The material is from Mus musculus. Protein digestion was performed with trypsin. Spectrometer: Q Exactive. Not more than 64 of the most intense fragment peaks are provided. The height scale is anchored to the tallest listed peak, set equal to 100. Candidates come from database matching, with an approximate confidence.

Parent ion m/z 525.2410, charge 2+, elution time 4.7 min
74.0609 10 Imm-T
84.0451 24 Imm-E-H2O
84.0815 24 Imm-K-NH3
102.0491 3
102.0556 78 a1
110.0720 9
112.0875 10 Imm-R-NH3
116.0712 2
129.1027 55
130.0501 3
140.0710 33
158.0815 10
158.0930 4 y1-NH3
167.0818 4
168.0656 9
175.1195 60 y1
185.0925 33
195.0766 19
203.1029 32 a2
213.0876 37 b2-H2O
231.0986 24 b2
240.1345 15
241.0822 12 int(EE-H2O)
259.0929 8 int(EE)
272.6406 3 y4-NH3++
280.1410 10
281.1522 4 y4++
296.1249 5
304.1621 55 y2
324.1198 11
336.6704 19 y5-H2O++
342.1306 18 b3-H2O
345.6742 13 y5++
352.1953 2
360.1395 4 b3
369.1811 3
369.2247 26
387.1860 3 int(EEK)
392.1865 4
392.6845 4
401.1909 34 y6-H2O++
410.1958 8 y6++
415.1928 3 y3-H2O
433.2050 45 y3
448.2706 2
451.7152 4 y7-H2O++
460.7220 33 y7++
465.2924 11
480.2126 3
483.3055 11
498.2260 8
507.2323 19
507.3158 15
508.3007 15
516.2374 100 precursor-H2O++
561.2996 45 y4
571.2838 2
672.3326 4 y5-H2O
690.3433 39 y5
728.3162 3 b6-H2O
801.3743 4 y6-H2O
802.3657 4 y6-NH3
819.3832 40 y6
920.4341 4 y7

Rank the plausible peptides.
ETEEKEER
Confidence: 0.99

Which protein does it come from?
Gag-Pol polyprotein (A0A240FAT1), residues 446 to 453 (not unique: other genes encoding it, 9).

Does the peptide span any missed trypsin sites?
1 skipped, after K5.

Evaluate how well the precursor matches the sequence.
The error is +0.2 ppm relative to the theoretical m/z of 525.2409.

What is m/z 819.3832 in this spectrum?
The peak at m/z 819.3832 belongs to y6, i.e. the last 6 residues (EEKEER), charge 1+.